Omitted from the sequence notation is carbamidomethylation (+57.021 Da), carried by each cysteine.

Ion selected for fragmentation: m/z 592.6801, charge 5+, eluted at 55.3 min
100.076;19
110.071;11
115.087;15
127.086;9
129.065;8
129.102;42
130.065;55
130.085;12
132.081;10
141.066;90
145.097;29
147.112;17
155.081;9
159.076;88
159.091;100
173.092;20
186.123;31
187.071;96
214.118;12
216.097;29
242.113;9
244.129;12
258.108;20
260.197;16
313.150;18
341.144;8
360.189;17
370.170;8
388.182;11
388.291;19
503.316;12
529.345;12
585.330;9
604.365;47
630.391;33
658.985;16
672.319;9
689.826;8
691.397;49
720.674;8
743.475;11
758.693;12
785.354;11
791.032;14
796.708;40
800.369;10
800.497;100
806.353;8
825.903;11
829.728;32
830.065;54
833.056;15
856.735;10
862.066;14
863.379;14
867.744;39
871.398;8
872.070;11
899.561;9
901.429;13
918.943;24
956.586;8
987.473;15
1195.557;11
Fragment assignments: y(1)+ +K at 147.112, y(2)+ +L at 260.197, y(3)+ +K at 388.291, y(4)+ +D at 503.316, y(5)+ +T at 604.365, y(6)+ +S at 691.397, y(9)+++ +SNW at 360.189, y(14)++ at 825.903, y(15)++ +W at 918.943, y(16)++ +H at 987.473, y(17)+++ +W at 720.674, y(18)+++ +N at 758.693, y(19)+++ +N at 796.708, y(20)+++ +V at 829.728, y(21)+++ +N at 867.744, y(22)+++ +T at 901.429, b(2)+ +AD at 187.071, b(3)+ +A at 258.108, y(1)-H2O+ at 129.102, y(1)-NH3+ at 130.085, b(4)-H2O+ at 341.144, a(2)+ at 159.076, internal AT-CO at 145.097, internal AT-H2O at 155.081, internal AT at 173.092, internal NV-CO at 186.123, internal NV at 214.118, internal TN at 216.097, internal DK at 244.129, immonium H at 110.071, immonium W at 159.091, y(20)+++ iso1 at 830.065
First choice: ADATNVNNWHWTERDASNWSTDKLK
P(correct): 0.99
Theoretical neutral mass: 2958.3645 Da | Error: -0.1 ppm | Share of listed intensity explained: 61% | Bond coverage: 17 of 24 | Organism: Homo sapiens | Precursor neutral mass: 2958.364 Da | Stretches of unproven order: A1-D2, T12-A16, S17-W19

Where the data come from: Origin (species): Homo sapiens. Conditions of this sample: extract: whole proteome; method: triplex SILAC (light/medium/heavy), basic reversed-phase fractionation, Q Exactive; silac mix: light lenalidomide 1 uM, medium lenalidomide 10 uM, heavy DMSO; fraction: 08. Proteins were proteolysed with trypsin. The spectra were recorded with HCD fragmentation.